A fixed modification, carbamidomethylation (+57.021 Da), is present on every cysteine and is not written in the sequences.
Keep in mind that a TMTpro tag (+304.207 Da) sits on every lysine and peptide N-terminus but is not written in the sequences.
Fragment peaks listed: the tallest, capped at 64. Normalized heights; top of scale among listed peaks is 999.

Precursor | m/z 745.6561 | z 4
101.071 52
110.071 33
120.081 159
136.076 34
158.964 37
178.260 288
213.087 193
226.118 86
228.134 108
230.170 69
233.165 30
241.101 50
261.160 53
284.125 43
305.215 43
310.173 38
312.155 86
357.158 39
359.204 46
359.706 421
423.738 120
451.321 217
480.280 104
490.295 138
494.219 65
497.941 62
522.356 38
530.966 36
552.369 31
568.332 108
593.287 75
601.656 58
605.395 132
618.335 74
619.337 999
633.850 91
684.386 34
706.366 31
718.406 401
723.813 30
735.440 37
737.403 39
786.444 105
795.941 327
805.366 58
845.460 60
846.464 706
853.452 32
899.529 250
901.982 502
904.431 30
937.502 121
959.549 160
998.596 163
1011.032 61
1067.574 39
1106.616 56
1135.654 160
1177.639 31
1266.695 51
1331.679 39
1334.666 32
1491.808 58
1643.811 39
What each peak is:
m/z 451.321: y1
m/z 552.369: y2
m/z 786.444: y4
m/z 899.529: y5
m/z 998.596: y6
m/z 1135.654: y7
m/z 568.332: y7++
m/z 1266.695: y8
m/z 633.850: y8++
m/z 1491.808: y10
m/z 497.941: y10+++
m/z 795.941: y11++
m/z 530.966: y11+++
m/z 853.452: y12++
m/z 901.982: y13++
m/z 601.656: y13+++
m/z 937.502: y14++
m/z 1011.032: y15++
m/z 1067.574: y16++
m/z 490.295: b3
m/z 619.337: b4
m/z 718.406: b5
m/z 846.464: b6
m/z 959.549: b7
m/z 1106.616: b8
m/z 737.403: y10-H2O++
m/z 213.087: int PD
m/z 226.118: int PQ
m/z 228.134: int VQ
m/z 233.165: int IF-CO
m/z 261.160: int IF
m/z 284.125: int APD
m/z 312.155: int PDV
m/z 357.158: int PQM
m/z 494.219: int PQMH
m/z 593.287: int PQMHV
m/z 706.366: int PQMHVI
m/z 101.071: imm. Q
m/z 110.071: imm. H
m/z 120.081: imm. F
m/z 305.215: tag ion
Ranked matches:
* GGAEVQIFAPDVPQMHVID[-18.0106]HTK (confidence 0.85)
* something else (confidence 0.15)
Mods: dehydration on D19
Elemental formula: C122[13C]14H213N31[15N]4O37S
Theoretical neutral mass: 2978.5933 Da
Error: +0.7 ppm
Matched intensity: 77%
Cleavages seen: 17 of 21
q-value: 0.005
Measured neutral mass: 2978.595 Da
Order not shown by the fragments: G1-A3, P13-Q14, D19-H20

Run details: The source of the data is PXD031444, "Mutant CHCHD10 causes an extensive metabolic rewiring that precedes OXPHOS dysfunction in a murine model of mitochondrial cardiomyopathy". Species of origin: Mus musculus. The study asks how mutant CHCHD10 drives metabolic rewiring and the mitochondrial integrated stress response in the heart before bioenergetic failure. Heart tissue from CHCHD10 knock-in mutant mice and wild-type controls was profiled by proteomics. enzyme=trypsin. Fragmentation by HCD; spectra measured on Orbitrap Fusion Lumos.